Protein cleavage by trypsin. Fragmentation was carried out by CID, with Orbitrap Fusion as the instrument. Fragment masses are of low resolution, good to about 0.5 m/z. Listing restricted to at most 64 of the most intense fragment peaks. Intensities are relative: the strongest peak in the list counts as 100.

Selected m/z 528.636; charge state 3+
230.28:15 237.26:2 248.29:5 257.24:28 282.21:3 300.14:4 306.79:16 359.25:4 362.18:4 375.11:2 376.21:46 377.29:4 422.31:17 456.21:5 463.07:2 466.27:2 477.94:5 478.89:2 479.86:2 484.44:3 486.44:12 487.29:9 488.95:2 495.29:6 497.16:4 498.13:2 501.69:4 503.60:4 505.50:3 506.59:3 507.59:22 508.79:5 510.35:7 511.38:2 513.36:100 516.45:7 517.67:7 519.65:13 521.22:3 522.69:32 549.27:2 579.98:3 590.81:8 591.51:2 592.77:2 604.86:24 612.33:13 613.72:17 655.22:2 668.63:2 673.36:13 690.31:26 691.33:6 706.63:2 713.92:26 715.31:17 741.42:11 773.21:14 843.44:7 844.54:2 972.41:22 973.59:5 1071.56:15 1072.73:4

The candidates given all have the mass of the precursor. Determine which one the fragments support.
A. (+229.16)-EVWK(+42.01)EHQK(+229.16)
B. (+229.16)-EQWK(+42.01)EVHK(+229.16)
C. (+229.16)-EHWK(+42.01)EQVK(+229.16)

B
How many b and y ions match? 4 for A, 18 for B and 5 for C.

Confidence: very high
Assigned peaks: y2++ (257.24) | y3++ (306.79) | y1+ (376.21) | y1+ isotope (377.29) | b4++ (422.31) | y5++ (456.21) | y2-H2O+ (495.29) | y2+ (513.36) | precursor-H2O+++ (522.69) | y6++ (549.27) | y3+ (612.33) | y7++ (613.72) | b3+ (673.36) | y4+ (741.42) | b4+ (843.44) | b4+ isotope (844.54) | b5+ (972.41) | b5+ isotope (973.59) | b6+ (1071.56) | b6+ isotope (1072.73)